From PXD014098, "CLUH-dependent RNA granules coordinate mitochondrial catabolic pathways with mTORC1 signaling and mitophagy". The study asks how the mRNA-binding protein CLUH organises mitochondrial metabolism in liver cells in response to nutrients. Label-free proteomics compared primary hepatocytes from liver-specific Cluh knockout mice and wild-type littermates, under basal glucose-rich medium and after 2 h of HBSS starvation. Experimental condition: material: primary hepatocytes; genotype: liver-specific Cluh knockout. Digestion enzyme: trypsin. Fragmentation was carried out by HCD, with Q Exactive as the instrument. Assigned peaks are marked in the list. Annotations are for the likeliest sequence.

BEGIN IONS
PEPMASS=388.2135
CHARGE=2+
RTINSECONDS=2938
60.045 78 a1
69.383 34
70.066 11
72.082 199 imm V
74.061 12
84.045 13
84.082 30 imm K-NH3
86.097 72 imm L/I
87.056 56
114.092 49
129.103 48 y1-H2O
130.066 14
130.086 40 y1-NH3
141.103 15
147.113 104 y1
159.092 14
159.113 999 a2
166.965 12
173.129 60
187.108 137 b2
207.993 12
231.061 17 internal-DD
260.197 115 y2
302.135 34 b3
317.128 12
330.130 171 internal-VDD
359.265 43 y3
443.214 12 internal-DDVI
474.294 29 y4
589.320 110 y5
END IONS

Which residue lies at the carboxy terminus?
Lysine, symbol K.

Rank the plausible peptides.
  SVDDVIK (99%)